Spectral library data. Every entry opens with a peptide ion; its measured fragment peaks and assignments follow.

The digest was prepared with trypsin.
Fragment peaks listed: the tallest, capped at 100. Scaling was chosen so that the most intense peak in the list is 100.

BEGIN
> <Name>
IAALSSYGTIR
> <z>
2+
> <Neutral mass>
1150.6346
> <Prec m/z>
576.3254
#1 103.129[2]
#2 110.071[13]
#3 116.068[1]
#4 120.080[11]
#5 131.116[9]
#6 136.076[8] Y immonium
#7 141.084[1]
#8 143.114[14]
#9 147.110[10]
#10 157.132[28] a2
#11 159.089[4]
#12 171.113[7]
#13 175.122[11]
#14 183.124[3]
#15 185.132[40]
#16 187.106[2]
#17 189.087[2]
#18 195.087[1]
#19 197.128[2]
#20 201.119[5]
#21 201.142[5]
#22 208.098[2]
#23 211.139[4]
#24 214.123[5]
#25 221.086[2]
#26 225.121[6]
#27 229.138[5]
#28 239.118[3]
#29 242.150[14]
#30 244.130[3]
#31 251.132[2]
#32 253.150[2]
#33 256.166[28] b3
#34 257.191[25]
#35 258.127[3]
#36 260.199[1]
#37 263.138[1]
#38 272.163[2] int(ALS)
#39 285.044[2]
#40 294.181[1]
#41 301.131[1]
#42 304.166[1]
#43 325.188[2]
#44 330.184[5]
#45 341.233[4]
#46 343.197[2] int(AALS)
#47 355.108[9]
#48 362.176[2]
#49 446.274[6] y4
#50 456.762[2]
#51 503.266[4]
#52 512.267[1]
#53 533.311[13]
#54 538.280[2]
#55 609.336[8] y5
#56 615.340[5]
#57 696.368[19] y6
#58 703.356[3]
#59 747.377[2]
#60 757.364[2]
#61 765.388[3] y7-H2O
#62 783.400[71] y7
#63 801.420[3]
#64 817.372[2]
#65 859.452[6]
#66 887.470[4]
#67 896.484[26] y8
#68 914.505[3]
#69 967.521[49] y9
#70 984.475[9]
#71 1003.538[2]
#72 1015.536[3]
#73 1016.511[4]
#74 1038.558[25] y10
#75 1071.566[2]
#76 1134.603[9]
#77 1145.558[8]
#78 1256.584[4]
#79 1274.597[16]
#80 1312.653[2]
#81 1373.666[35]
#82 1468.721[2]
#83 1486.749[100]
#84 1597.786[28]
#85 1614.809[26]
END
Reliability: 0.99

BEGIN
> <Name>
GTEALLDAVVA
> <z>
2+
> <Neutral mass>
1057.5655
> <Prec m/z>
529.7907
#1 102.056[22] E immonium
#2 103.137[5]
#3 110.071[17]
#4 112.112[66]
#5 115.087[6]
#6 120.081[75]
#7 131.082[17] a2
#8 136.075[14]
#9 139.087[12]
#10 141.066[18] b2-H2O
#11 143.097[21]
#12 147.115[21]
#13 151.074[8]
#14 157.131[15]
#15 159.088[40]
#16 167.082[23]
#17 171.134[19]
#18 174.158[43]
#19 175.105[12]
#20 183.149[13]
#21 185.144[40]
#22 187.096[30]
#23 189.123[80] y2
#24 197.129[10]
#25 199.156[20]
#26 201.109[26]
#27 201.135[8]
#28 207.111[8]
#29 211.175[100]
#30 215.139[50]
#31 227.136[9]
#32 229.109[18]
#33 233.164[7]
#34 237.125[8]
#35 239.176[15]
#36 243.137[15]
#37 248.161[21]
#38 256.148[20]
#39 257.199[75]
#40 270.110[22] b3-H2O
#41 274.104[14]
#42 282.181[6]
#43 286.139[26]
#44 288.116[7] b3
#45 294.181[8]
#46 300.156[22]
#47 327.131[8]
#48 342.204[10]
#49 345.143[16]
#50 354.203[15]
#51 359.158[16] b4
#52 361.254[7]
#53 371.189[9]
#54 387.186[8]
#55 399.224[17]
#56 403.173[7]
#57 415.195[29]
#58 419.223[8]
#59 427.225[7]
#60 447.216[9]
#61 449.179[7]
#62 454.232[14] b5-H2O
#63 459.297[100]
#64 462.289[12]
#65 465.226[22]
#66 472.242[21] b5
#67 477.176[22]
#68 483.243[40]
#69 501.253[10]
#70 511.243[17]
#71 543.284[7]
#72 567.310[13] b6-H2O
#73 580.308[9]
#74 585.325[10] b6
#75 613.319[12]
#76 640.294[18]
#77 658.302[17]
#78 682.344[16] b7-H2O
#79 700.348[29] b7
#80 753.377[31] b8-H2O
#81 771.389[28] b8
#82 819.447[69]
#83 881.399[19]
END
Reliability: 0.99